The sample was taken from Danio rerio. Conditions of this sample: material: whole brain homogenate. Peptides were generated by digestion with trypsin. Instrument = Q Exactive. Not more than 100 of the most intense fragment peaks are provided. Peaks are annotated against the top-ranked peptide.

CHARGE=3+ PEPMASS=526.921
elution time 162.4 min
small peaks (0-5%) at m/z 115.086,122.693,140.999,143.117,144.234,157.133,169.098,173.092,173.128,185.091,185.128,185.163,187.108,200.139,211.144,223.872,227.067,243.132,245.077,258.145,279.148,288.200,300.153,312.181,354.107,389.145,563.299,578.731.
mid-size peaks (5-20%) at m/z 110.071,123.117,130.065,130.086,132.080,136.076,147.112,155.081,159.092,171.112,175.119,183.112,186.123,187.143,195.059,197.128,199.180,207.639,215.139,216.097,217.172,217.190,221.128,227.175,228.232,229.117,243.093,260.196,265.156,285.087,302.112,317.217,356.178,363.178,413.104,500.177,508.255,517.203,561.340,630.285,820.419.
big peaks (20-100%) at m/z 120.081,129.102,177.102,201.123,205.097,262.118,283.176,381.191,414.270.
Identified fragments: 260.196 is y2 +KI | 317.217 is y3 +G | 414.270 is y4 +P | 207.639 is y4++ | 561.340 is y5 +F | 820.419 is y8 +DGS | 302.112 is b2 +WD | 389.145 is b3 +S | 517.203 is b4 +Q | 630.285 is b5 +I | 500.177 is b4-NH3 | 283.176 is int(PGK) | 120.081 is immonium F | 159.092 is immonium W
Leading candidate: WDSQIEDGSFPGKI
Conf.: near certain, 99%
Mods: none | Chemical formula: C71H103N17O24 | Theoretical neutral mass: 1577.7362 Da | Intensity explained: 33% | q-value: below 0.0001 | Protein: Cytochrome c oxidase subunit (cox6b2, Q7SXM1) | Order taken from the database: W1-D2, D7-S9, K13-I14